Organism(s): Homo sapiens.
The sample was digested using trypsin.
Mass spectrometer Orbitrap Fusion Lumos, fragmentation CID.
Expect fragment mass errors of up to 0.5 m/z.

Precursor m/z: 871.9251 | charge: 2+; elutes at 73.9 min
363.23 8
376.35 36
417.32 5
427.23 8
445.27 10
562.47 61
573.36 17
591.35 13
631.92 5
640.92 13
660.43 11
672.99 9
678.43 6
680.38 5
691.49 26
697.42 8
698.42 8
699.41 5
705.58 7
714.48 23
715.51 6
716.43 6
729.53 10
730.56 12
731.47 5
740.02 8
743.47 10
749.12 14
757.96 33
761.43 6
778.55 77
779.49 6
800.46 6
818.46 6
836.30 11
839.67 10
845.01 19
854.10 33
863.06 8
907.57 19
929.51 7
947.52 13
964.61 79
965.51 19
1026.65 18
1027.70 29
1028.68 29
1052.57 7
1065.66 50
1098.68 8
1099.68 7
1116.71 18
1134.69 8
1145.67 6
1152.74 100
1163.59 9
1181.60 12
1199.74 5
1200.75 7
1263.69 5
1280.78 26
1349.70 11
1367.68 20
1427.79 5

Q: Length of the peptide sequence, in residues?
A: Its length is 13 residues.

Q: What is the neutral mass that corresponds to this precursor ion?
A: Result 1741.836 Da; calc: (m/z − 1.00728) × 2.

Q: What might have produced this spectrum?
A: EVSFQSTGESEWK(+229.16) 99%

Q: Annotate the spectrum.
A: y(8) at 1152.74, y(6) at 964.61, y(4) at 778.55, y(2) at 562.47, y(7) at 1065.66, y(1) at 376.35, y(11) 2+ at 757.96, y(9) at 1280.78, y(3) at 691.49, y(10) 2+ at 714.48, b(12) at 1367.68, y(5) at 907.57, b(5)-H2O at 573.36, y(11)-H2O 2+ at 749.12, b(5) at 591.35, b(9)-H2O or y(6)-NH3 at 947.52, y(9) 2+ at 640.92, b(11) at 1181.60, b(6)-H2O at 660.43, b(12)-H2O at 1349.70, b(4)-H2O at 445.27, b(11)-H2O at 1163.59, prec-H2O 2+ at 863.06, y(8)-H2O at 1134.69, y(10)-H2O 2+ at 705.58, b(10) at 1052.57, b(6) at 678.43, b(7) at 779.49, b(8)-H2O at 818.46, y(9)-H2O 2+ at 631.92, y(10) at 1427.79, y(9)-NH3 at 1263.69

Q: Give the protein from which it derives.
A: Complement component 1 Q subcomponent-binding protein, mitochondrial (C1QBP, Q07021), residues 208 to 220.

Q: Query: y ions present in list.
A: y1, y2, y3, y4, y5, y6, y7, y8, y9, y10 and y11.

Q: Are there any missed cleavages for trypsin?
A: The peptide contains none.